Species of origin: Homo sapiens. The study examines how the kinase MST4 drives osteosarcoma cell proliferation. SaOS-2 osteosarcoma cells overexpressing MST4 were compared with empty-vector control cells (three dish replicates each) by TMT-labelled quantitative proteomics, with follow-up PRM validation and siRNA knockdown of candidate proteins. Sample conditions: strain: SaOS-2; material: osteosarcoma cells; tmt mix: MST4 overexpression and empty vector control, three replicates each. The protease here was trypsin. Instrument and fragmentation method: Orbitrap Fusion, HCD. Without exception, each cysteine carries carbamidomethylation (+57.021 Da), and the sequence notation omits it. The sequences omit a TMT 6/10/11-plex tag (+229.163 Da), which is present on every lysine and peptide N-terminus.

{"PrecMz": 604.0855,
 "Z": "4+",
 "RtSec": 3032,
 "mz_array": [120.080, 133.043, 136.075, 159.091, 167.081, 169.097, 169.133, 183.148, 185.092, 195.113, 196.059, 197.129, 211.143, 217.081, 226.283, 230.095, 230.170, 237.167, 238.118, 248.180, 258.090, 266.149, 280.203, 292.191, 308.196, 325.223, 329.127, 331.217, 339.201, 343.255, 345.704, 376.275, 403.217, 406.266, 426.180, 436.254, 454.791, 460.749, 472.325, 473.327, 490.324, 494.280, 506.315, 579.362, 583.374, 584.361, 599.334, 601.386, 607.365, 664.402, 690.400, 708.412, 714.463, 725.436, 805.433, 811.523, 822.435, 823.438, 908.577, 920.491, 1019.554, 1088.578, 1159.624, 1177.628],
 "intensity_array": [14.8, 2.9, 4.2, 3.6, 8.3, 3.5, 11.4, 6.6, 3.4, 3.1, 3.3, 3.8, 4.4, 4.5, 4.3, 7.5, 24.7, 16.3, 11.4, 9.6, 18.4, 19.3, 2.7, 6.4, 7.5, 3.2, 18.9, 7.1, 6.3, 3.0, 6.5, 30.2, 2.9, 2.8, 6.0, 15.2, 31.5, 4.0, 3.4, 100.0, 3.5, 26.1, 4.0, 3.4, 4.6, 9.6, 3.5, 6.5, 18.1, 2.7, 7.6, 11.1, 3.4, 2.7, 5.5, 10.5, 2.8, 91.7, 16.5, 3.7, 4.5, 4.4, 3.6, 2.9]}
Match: TYITDPVSAPCAPPLQPK, 99%
Modifications: only the fixed ones; Calculated monoisotopic mass: 2412.3129 Da; Mass error: +0.0 ppm; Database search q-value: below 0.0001; Protein match: Lipoma-preferred partner (LPP, Q93052); Residues: 354-371; Taxon: Homo sapiens; Neutral mass: 2412.313 Da; Residues the ladder does not order: S8-A9, P10-A12
Explained peaks: 376.275 y1; 473.327 y2; 237.167 y2²⁺; 601.386 y3; 714.463 y4; 811.523 y5; 406.266 y5²⁺; 908.577 y6; 454.791 y6²⁺; 331.217 b1; 494.280 b2; 607.365 b3; 708.412 b4; 823.438 b5; 920.491 b6; 1019.554 b7; 1177.628 b9; 583.374 y3-H2O; 584.361 y3-NH3; 690.400 b4-H2O; 805.433 b5-H2O; 1088.578 b8-H2O; 1159.624 b9-H2O; 169.097 internal-AP; 169.133 internal-PV-CO; 183.148 internal-PL-CO; 195.113 internal-PP; 197.129 internal-PV; 211.143 internal-PL; 217.081 internal-TD; 230.095 internal-PC-CO; 258.090 internal-PC; 266.149 internal-APP; 308.196 internal-PPL; 329.127 internal-APC; 339.201 internal-PLQ; 426.180 internal-PCAP; 436.254 internal-PPLQ; 133.043 imm(C(cam)); 136.075 imm(Y); 230.170 intact tag